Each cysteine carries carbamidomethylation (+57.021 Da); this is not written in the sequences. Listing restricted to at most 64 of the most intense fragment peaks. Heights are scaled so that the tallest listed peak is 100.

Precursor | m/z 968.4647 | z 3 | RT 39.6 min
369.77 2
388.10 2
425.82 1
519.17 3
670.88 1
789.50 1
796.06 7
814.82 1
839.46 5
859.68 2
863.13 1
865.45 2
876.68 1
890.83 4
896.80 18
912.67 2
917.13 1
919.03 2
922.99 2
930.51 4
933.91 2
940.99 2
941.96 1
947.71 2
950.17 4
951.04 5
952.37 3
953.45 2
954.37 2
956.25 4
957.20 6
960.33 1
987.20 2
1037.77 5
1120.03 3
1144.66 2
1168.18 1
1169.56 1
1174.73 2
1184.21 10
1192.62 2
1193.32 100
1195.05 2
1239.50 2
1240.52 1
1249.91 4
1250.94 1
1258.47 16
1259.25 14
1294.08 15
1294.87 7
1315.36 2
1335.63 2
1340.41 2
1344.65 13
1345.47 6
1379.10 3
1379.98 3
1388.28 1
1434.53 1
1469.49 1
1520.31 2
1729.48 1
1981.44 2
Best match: NTTAMPTITKDLFETASESSMQDKEK (99%)
Modifications: none; Precursor error: +5.0 ppm; Cleavages seen: 10 of 25; Protein's organism: Trichococcus patagoniensis; Neutral mass: 2902.372 Da
Fragment matches:
369.77 2 ?
388.10 2 ?
425.82 1 ?
519.17 3 ?
670.88 1 ?
789.50 1 ?
796.06 7 y21+++
814.82 1 ?
839.46 5 y22+++
859.68 2 ?
863.13 1 ?
865.45 2 ?
876.68 1 ?
890.83 4 ?
896.80 18 y24+++
912.67 2 ?
917.13 1 ?
919.03 2 ?
922.99 2 ?
930.51 4 y25+++
933.91 2 ?
940.99 2 ?
941.96 1 ?
947.71 2 ?
950.17 4 ?
951.04 5 ?
952.37 3 y8
953.45 2 y8 M+1
954.37 2 ?
956.25 4 ?
957.20 6 ?
960.33 1 ?
987.20 2 ?
1037.77 5 y18++
1120.03 3 b21-H2O++
1144.66 2 y20++
1168.18 1 ?
1169.56 1 ?
1174.73 2 ?
1184.21 10 b22-H2O++ or y21-H2O++
1192.62 2 ?
1193.32 100 y21++ or b22++
1195.05 2 ?
1239.50 2 y11
1240.52 1 y11 M+1
1249.91 4 ?
1250.94 1 ?
1258.47 16 y22++
1259.25 14 ?
1294.08 15 y23++
1294.87 7 ?
1315.36 2 ?
1335.63 2 y24-H2O++
1340.41 2 ?
1344.65 13 y24++
1345.47 6 ?
1379.10 3 b25++
1379.98 3 ?
1388.28 1 ?
1434.53 1 ?
1469.49 1 ?
1520.31 2 ?
1729.48 1 ?
1981.44 2 ?

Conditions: The sample was taken from Trichococcus patagoniensis. Recorded for this sample: strain: DSM 18806T; material: cells; treatment: growth at 30 °C; extract: French press lysate, in-gel tryptic digest; fraction: gel slice c. Proteins were subjected to digestion with trypsin. Tandem mass spectra were obtained on LTQ Orbitrap by means of CID fragmentation. Fragment m/z values are accurate only to about 0.5.